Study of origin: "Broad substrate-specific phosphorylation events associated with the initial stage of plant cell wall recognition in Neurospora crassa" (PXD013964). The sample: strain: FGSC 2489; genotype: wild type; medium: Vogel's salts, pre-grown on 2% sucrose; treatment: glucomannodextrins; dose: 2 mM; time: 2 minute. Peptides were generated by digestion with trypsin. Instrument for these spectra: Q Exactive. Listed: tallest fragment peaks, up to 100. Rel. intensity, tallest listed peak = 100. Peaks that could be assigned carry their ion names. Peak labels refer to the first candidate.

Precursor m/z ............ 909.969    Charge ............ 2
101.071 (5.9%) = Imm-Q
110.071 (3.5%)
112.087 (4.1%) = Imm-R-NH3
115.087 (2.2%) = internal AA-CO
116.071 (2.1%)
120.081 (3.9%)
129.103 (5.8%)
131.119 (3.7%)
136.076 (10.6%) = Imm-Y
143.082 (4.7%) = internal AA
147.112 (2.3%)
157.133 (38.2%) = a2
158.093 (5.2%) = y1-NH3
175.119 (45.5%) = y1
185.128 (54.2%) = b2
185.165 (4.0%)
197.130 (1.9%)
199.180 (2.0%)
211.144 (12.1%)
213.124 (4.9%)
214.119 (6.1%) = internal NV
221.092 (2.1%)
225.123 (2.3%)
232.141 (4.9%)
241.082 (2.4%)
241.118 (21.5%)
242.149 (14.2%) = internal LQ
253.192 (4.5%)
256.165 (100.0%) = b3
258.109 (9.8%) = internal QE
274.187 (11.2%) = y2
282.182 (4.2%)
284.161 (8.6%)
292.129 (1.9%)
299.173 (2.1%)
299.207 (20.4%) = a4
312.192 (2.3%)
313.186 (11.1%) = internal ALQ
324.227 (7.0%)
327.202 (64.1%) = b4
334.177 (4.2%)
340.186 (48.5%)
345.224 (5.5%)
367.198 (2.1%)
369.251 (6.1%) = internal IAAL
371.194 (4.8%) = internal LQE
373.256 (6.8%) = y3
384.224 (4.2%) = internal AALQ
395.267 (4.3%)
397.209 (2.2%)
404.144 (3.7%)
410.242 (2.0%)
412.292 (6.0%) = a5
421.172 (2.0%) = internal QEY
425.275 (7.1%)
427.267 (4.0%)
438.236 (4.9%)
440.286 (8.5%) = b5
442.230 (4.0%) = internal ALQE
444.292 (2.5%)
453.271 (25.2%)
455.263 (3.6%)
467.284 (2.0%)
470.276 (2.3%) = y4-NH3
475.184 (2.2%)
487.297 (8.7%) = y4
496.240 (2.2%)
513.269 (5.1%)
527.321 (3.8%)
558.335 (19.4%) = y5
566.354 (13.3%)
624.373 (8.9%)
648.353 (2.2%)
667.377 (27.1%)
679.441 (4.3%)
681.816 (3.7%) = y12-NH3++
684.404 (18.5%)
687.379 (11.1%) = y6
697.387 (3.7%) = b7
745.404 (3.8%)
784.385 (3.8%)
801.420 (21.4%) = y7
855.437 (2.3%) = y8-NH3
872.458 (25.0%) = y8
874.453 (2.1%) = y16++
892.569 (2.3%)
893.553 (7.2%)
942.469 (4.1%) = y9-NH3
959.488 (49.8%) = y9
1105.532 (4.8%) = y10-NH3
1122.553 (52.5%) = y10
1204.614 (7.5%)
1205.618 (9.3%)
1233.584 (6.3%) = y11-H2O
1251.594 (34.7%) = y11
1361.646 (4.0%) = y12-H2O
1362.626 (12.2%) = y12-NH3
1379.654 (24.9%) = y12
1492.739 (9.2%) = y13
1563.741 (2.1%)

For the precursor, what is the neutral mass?
1817.923 Da, found by subtracting 1.00728 from the m/z and multiplying the difference by 2.

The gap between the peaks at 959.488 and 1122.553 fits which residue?
The gap is 163.065, which matches tyrosine (Y), residue mass 163.063.

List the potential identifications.
AIAALQEYSANEANVVR
Match probability: 0.99

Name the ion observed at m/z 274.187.
Ion y2 is the peak at m/z 274.187: the last 2 residues (VR), charge 1+.